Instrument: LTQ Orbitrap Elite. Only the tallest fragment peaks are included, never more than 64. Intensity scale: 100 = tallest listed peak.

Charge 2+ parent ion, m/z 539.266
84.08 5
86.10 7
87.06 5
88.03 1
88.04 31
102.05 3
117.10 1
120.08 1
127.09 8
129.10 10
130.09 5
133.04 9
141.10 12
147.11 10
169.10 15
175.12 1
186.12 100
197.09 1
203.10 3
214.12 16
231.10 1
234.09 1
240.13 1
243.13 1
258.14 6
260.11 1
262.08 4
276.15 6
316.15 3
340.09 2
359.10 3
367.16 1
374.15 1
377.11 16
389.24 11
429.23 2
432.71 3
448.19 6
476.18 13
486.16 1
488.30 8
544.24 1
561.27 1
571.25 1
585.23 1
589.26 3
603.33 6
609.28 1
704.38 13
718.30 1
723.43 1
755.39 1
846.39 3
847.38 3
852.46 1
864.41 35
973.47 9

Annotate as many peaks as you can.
[(147.11, "y1 +K"), (276.15, "y2 +E"), (389.24, "y3 +L"), (488.30, "y4 +V"), (603.33, "y5 +D"), (704.38, "y6 +T"), (864.41, "y7 +C(cam)"), (432.71, "y7++"), (214.12, "b2 +NV"), (374.15, "b3 +C(cam)"), (129.10, "y1-H2O"), (130.09, "y1-NH3"), (258.14, "y2-H2O"), (846.39, "y7-H2O"), (847.38, "y7-NH3"), (197.09, "b2-NH3"), (87.06, "a1"), (186.12, "a2"), (234.09, "int(C(cam)T-CO)"), (243.13, "int(LE)"), (260.11, "int(VC(cam))"), (262.08, "int(C(cam)T)"), (316.15, "int(TDV)"), (359.10, "int(C(cam)TD-H2O)"), (377.11, "int(C(cam)TD)"), (429.23, "int(TDVL)"), (476.18, "int(VC(cam)TD)"), (84.08, "imm. K-NH3"), (86.10, "imm. L/I"), (88.04, "imm. D"), (102.05, "imm. E"), (133.04, "imm. C(cam)")]

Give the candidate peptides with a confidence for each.
1) NVC(cam)TDVLEK [99%]

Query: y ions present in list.
y1, y2, y3, y4, y5, y6 and y7.

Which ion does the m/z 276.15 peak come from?
m/z 276.15 is assigned as y2, that is, the last 2 residues (EK), charge 1+.

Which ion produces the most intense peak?
The peak at m/z 186.12 belongs to a2, i.e. the first 2 residues (NV), charge 1+, minus CO.

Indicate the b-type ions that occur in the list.
b2 and b3.